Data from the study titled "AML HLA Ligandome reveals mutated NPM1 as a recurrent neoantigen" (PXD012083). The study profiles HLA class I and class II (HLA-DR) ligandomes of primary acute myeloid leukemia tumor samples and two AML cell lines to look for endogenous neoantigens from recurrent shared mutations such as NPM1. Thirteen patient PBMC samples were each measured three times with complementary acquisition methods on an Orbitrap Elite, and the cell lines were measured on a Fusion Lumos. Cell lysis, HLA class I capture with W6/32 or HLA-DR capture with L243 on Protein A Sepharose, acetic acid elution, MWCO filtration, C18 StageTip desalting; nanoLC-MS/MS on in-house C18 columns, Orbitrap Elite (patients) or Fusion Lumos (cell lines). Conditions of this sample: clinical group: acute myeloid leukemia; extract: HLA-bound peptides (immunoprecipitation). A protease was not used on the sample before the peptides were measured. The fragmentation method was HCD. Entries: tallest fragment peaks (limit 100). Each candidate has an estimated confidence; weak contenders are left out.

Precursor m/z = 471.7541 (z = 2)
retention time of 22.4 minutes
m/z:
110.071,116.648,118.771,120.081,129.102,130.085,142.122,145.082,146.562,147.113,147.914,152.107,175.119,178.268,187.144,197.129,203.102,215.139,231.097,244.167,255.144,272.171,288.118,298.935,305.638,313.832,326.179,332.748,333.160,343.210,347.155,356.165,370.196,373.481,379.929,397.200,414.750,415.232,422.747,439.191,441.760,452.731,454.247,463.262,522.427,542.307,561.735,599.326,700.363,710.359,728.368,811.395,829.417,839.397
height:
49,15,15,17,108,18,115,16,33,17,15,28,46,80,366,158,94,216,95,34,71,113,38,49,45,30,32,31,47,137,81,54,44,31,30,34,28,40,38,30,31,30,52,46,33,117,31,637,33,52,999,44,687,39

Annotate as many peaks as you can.
175.119 is y1 +R, 272.171 is y2 +P, 343.210 is y3 +A, 542.307 is y5 +AQ, 599.326 is y6 +G, 728.368 is y7 +E, 829.417 is y8 +T, 215.139 is b2 +IT, 255.144 is y2-NH3, 326.179 is y3-NH3, 710.359 is y7-H2O, 197.129 is b2-H2O, 187.144 is a2, 203.102 is int(TE-CO), 231.097 is int(TE), 288.118 is int(TEG)

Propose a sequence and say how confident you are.
ITEGAQAPR, probability 99%

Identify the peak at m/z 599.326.
m/z: 599.326 | Ion: y6 | Description: the last 6 residues (GAQAPR), charge 1+

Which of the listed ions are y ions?
y1, y2, y3, y5, y6, y7 and y8.